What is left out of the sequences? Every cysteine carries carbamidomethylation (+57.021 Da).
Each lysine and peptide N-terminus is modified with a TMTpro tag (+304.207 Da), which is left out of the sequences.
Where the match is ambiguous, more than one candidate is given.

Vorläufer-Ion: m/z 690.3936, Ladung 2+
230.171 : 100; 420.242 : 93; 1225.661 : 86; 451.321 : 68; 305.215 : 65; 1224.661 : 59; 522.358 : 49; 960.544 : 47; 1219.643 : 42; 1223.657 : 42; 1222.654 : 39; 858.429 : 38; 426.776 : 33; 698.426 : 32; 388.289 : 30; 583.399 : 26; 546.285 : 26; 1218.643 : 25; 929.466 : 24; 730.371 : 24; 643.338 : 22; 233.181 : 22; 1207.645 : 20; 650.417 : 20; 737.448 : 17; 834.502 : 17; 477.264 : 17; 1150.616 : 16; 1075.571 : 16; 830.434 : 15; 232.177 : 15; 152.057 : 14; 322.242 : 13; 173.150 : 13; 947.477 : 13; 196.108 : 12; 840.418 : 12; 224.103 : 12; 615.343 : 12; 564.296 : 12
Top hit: DGS(-18.01)PSQAK
Estimated probability: 85%
Modifications: dehydration on S3 | Molecular formula: C47[13C]14H100N12[15N]4O19 | Calculated monoisotopic mass: 1378.7702 Da | Precursor mass error: +1.8 ppm | Matched intensity: 46% | Bond coverage: 7 of 7 | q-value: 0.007 | Residues the ladder does not order: none
Labelled peaks: 224.10: GS(-18.01)P internal | 305.22: intact tag | 420.24: b_1 | 451.32: y_1 | 477.26: b_2 | 522.36: y_2 | 546.29: b_3 | 615.34: a_4 | 643.34: b_4 | 650.42: y_3 | 730.37: b_5 | 737.45: y_4 | 830.43: a_6 | 834.50: y_5 | 840.42: b_6-H2O | 858.43: b_6 | 929.47: b_7 | 960.54: y_7

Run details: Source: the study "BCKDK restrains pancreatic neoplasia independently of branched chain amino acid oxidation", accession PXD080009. Organism(s): Mus musculus. Conditions of this sample: material: pancreas tissue; extract: phosphopeptide enrichment (Fe-NTA). The peptides come from proteins digested with trypsin. Spectra were recorded on Orbitrap Fusion Lumos using HCD fragmentation.